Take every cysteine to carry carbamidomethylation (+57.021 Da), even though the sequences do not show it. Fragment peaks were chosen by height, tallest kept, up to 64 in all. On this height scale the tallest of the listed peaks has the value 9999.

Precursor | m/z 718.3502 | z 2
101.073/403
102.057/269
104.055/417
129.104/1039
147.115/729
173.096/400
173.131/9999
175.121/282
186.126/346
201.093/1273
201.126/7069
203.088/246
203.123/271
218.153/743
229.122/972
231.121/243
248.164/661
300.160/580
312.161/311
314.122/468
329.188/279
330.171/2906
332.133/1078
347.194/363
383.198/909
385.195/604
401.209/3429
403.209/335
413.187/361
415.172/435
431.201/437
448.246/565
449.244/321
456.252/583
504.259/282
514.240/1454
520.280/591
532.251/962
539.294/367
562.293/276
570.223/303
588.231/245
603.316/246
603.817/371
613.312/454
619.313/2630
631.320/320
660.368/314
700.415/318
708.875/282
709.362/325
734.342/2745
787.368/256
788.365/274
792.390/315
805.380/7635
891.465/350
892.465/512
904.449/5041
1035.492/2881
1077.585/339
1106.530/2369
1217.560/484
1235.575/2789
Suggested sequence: TVEAMVADGNTEAK, 99%
PTMs: none
Chemical formula: C58H98N16O24S
Calculated mass: 1434.6661 Da
Precursor error: +13.8 ppm
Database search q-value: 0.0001
Protein match: Probable butyrate kinase (buk, A0A1D2L7A5)
Protein positions: 259-272
Species: Brochothrix thermosphacta
Precursor neutral mass: 1434.686 Da
Stretches of unproven order: T1-V2
Assigned peaks: 173.131: a2, 805.380: y8, 201.126: b2, 904.449: y9, 401.209: b4, 330.171: b3, 1035.492: y10, 1235.575: y12, 734.342: y7, 619.313: y6, 1106.530: y11, 514.240: b5-H2O, 332.133: internal-EAM, 129.104: y1-H2O, 229.122: internal-VE, 532.251: b5, 383.198: b4-H2O, 218.153: y2, 147.115: y1, 300.160: internal-VEA, 448.246: y4, 1217.560: y12-H2O, 314.122: internal-EAM-H2O, 613.312: b6-H2O, 431.201: internal-VEAM, 104.055: imm. M, 347.194: y3, 631.320: b6, 312.161: b3-H2O, 504.259: a5, 329.188: y3-H2O, 562.293: y5, 203.123: internal-MV-CO, 102.057: imm. E, 787.368: y8-H2O, 203.088: internal-AM, 231.121: internal-MV

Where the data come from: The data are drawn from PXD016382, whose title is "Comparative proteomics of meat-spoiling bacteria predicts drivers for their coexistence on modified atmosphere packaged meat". The sample: material: bacterial cells; medium: meat simulation medium; time: exponential growth phase. Proteolysis: trypsin. Spectra were acquired by HCD fragmentation; the instrument was Q Exactive HF-X.